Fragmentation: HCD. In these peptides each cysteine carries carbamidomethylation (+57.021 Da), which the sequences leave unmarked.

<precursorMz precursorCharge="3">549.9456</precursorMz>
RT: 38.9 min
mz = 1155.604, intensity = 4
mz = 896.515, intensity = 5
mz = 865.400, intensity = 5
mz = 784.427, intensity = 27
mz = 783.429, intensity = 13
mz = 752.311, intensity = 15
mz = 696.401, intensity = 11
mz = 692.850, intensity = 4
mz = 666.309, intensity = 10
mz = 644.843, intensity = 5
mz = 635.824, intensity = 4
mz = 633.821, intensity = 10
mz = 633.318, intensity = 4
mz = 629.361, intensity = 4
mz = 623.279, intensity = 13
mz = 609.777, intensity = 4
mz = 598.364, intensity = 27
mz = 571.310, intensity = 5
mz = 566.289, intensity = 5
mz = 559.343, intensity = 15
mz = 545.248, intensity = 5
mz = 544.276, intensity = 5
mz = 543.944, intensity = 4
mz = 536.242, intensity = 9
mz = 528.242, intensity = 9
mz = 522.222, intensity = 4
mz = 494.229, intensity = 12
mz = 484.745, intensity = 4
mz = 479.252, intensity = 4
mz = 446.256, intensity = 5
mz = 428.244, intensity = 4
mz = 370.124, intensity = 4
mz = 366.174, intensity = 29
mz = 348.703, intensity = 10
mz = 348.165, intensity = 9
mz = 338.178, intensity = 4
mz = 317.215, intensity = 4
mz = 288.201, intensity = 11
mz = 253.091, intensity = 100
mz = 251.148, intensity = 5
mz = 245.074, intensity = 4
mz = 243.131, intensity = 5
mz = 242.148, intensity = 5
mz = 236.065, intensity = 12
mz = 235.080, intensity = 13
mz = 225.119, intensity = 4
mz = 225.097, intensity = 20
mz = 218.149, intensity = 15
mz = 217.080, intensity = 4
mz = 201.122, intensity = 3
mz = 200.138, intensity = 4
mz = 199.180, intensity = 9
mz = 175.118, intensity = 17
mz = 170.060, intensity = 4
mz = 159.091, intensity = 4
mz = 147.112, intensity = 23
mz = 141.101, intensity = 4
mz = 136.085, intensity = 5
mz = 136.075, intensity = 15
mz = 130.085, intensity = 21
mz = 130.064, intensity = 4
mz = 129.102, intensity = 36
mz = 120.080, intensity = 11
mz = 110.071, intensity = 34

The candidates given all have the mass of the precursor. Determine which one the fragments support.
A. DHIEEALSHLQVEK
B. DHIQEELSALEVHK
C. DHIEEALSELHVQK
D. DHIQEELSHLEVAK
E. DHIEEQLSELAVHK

D (DHIQEELSHLEVAK). Matched b and y ions stand at 3 for A, 11 for B, 3 for C, 17 for D and 9 for E.

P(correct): 99%
Assignments: 147.112 -> y1, 218.149 -> y2, 317.215 -> y3, 446.256 -> y4, 559.343 -> y5, 696.401 -> y6, 348.703 -> y6^2, 783.429 -> y7, 896.515 -> y8, 253.091 -> b2, 366.174 -> b3, 494.229 -> b4, 623.279 -> b5, 752.311 -> b6, 865.400 -> b7, 545.248 -> b9^2, 666.309 -> b11^2, 129.102 -> y1-18, 130.085 -> y1-17, 200.138 -> y2-18, 201.122 -> y2-17, 428.244 -> y4-18, 633.318 -> y11-17^2, 235.080 -> b2-18, 348.165 -> b3-18, 536.242 -> b9-18^2, 225.097 -> a2, 338.178 -> a3, 543.944 -> p-18^3, 544.276 -> p-17^3, 242.148 -> int(IQ), 243.131 -> int(EL), 251.148 -> int(HI), 110.071 -> imm(H)